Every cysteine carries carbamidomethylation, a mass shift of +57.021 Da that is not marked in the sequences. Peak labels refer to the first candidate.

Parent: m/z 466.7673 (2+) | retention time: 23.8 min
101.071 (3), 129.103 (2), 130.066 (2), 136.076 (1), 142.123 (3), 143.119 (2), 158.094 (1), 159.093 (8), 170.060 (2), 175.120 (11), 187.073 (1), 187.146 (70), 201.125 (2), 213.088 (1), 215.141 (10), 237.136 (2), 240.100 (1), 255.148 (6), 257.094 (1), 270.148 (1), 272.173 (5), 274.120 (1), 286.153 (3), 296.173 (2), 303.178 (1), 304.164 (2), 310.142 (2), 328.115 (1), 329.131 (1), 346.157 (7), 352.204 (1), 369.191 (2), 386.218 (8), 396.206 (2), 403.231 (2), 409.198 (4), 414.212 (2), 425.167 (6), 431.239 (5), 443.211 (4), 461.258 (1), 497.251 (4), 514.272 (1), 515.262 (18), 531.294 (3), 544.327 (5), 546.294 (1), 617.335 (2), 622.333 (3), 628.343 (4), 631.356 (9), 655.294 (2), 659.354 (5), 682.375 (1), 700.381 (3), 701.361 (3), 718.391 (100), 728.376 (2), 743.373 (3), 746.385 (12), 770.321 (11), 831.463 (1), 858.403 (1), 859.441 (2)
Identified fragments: 101.071 [imm. Q], 158.094 [y1-NH3+], 175.120 [y1+], 187.146 [a2+], 201.125 [int. IS], 215.141 [b2+], 286.153 [y2-NH3+], 303.178 [y2+], 414.212 [y3-NH3+], 431.239 [y3+], 544.327 [y4+], 631.356 [y5+], 700.381 [y6-H2O+], 701.361 [y6-NH3+], 718.391 [y6+], 831.463 [y7+]
Best match: TISSLQQR
Assignment confidence: very strong
Modified residues: none; Chemical formula: C38H69N13O14; Theoretical neutral mass: 931.5087 Da; Bond coverage: 7 of 7
Probably co-isolated: KGCPPDDIENPR [z=3] - 272.173 [y2+], 346.157 [b3+], 386.218 [y3+], 443.211 [b4+], 515.262 [y4+], 628.343 [y5+], 655.294 [b6+], 743.373 [y6+], 770.321 [b7+], 858.403 [y7+]

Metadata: The proteins were cleaved with trypsin. Instrument used: Orbitrap Fusion Lumos. Fragmentation used: HCD.